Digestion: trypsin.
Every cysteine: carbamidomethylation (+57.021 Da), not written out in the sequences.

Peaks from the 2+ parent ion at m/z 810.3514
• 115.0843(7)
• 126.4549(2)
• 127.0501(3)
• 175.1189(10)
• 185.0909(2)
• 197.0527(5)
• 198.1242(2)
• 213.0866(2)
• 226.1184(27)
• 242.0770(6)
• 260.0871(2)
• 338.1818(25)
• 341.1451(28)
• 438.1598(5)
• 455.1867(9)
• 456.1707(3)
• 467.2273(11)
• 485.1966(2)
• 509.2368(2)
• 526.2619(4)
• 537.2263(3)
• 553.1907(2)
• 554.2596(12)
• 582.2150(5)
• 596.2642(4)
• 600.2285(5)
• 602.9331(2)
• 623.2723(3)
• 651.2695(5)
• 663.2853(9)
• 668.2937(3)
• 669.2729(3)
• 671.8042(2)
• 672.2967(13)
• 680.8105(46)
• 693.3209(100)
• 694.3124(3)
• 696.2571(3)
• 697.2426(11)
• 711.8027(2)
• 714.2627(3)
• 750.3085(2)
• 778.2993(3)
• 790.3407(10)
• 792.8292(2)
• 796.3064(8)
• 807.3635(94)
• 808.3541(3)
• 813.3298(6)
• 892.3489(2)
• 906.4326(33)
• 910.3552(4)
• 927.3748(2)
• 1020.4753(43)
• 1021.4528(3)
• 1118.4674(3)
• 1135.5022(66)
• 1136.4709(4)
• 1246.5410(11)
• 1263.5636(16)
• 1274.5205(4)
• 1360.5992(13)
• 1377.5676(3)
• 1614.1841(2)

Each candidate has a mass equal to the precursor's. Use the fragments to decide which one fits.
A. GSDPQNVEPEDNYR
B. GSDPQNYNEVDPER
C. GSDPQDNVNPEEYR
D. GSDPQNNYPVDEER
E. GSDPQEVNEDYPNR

Option C: GSDPQDNVNPEEYR. Matching b and y ions: 9 for A, 8 for B, 18 for C, 8 for D and 7 for E.

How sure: 99%
Explained peaks:
127.0501  b_2-18
175.1189  y_1
185.0909  int. DP-28
198.1242  int. PQ-28
213.0866  int. DP
226.1184  int. PQ
242.0770  b_3-18
260.0871  b_3
338.1818  y_2
341.1451  int. DPQ
455.1867  int. PQDN
456.1707  int. DPQD
467.2273  y_3
485.1966  b_5
554.2596  int. PQDNV
582.2150  b_6-18
596.2642  y_4
600.2285  b_6
623.2723  y_10-18(2+)
671.8042  y_11-18(2+)
672.2967  y_11-17(2+)
680.8105  y_11(2+)
693.3209  y_5
696.2571  b_7-18
697.2426  b_7-17
714.2627  b_7
790.3407  y_6-17
796.3064  b_8-17
807.3635  y_6
813.3298  b_8
906.4326  y_7
910.3552  b_9-17
927.3748  b_9
1020.4753  y_8
1118.4674  y_9-17
1135.5022  y_9
1246.5410  y_10-17
1263.5636  y_10
1360.5992  y_11